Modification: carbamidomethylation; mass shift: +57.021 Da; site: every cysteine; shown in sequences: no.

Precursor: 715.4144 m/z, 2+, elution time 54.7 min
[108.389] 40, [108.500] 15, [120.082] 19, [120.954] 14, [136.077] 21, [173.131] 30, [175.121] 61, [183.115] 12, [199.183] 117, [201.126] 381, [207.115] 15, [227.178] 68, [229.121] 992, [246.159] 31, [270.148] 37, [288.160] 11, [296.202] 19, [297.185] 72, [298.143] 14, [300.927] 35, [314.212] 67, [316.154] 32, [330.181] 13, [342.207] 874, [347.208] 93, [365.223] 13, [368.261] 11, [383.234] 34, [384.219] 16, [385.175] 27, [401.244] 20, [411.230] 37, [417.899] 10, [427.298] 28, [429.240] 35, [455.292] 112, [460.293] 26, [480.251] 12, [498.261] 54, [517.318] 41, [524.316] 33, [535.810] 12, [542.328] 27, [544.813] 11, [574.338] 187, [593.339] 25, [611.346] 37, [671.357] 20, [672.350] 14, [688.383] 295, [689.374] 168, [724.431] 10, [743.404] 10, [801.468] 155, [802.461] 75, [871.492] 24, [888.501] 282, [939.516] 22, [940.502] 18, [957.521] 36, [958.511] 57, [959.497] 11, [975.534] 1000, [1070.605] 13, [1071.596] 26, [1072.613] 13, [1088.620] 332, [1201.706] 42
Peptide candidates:
  DLLISSINGGITAR | 0.99
Mods: none
Precursor mass error: +14.4 ppm
Backbone bonds with an ion: 12 of 13
Species: Carnobacterium maltaromaticum
Measured neutral mass: 1428.814 Da
Order not shown by the fragments: D1-L2
Fragment annotation: y1 at 175.12, int LL-CO at 199.18, a2 at 201.13, int LL at 227.18, b2 at 229.12, y2 at 246.16, int ISS-H2O at 270.15, int ISS at 288.16, a3 at 314.21, y3-NH3 at 330.18, b3 at 342.21, y3 at 347.21, int LISS at 401.24, a4 at 427.30, b4 at 455.29, y4 at 460.29, y5 at 517.32, b5-H2O at 524.32, y11-H2O^2+ at 535.81, b5 at 542.33, y11^2+ at 544.81, y6 at 574.34, b6-H2O at 611.35, y7-NH3 at 671.36, y7 at 688.38, b7-H2O at 724.43, y8 at 801.47, y9 at 888.50, y10-H2O at 957.52, y10-NH3 at 958.51, y10 at 975.53, y11-H2O at 1070.61, y11-NH3 at 1071.60, y11 at 1088.62, y12 at 1201.71

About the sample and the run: Sample conditions: material: bacterial cells; medium: meat simulation medium; time: exponential growth phase. The proteins underwent trypsin digestion. Instrument: Q Exactive HF-X (fragmentation by HCD).